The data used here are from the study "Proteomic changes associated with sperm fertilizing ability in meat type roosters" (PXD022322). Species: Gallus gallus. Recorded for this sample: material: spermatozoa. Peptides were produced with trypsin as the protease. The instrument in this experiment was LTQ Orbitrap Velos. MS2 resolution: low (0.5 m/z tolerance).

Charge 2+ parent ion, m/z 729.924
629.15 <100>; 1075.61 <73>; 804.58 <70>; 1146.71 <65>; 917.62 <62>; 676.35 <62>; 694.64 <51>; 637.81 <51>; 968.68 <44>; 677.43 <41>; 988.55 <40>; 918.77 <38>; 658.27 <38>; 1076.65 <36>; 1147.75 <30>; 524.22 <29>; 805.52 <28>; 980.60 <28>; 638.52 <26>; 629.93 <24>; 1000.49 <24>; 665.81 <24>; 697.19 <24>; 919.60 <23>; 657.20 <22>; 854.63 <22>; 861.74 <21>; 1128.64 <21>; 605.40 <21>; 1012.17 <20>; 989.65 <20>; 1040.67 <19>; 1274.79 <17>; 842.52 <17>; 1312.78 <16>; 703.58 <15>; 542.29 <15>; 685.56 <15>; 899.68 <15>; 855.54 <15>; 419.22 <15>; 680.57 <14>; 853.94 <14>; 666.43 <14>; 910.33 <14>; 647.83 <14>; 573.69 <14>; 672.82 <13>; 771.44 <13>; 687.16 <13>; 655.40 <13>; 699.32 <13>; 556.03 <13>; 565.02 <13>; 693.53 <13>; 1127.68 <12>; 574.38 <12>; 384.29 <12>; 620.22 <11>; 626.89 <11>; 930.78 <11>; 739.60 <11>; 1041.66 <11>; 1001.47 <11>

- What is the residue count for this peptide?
  14 residues in total.

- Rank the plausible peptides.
  ALQASALKAWSGKK
Est. probability: 0.99
Could also be: none close

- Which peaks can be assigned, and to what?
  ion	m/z
b4	384.29
y4	419.22
b6-H2O	524.22
b6	542.29
y5	605.40
y12(2+)	637.81
b7	655.40
y6	676.35
y13(2+)	694.64
y7	804.58
y7 isotope	805.52
b9	854.63
b9 isotope	855.54
y8	917.62
y8 isotope	918.77
y9	988.55
y9 isotope	989.65
b10	1040.67
b10 isotope	1041.66
y10	1075.61
y10 isotope	1076.65
b11	1127.68
y11-H2O	1128.64
y11	1146.71
y11 isotope	1147.75
y12	1274.79
b13	1312.78

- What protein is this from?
  Fructose-bisphosphate aldolase (ALDOA, A0A8V0X4F7), residues 133 to 146.

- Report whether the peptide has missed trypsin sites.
  The enzyme failed to cut after K8 and K13, giving a count of 2.

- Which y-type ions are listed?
  y4, y5, y6, y7, y8, y9, y10, y11, y12 and y13.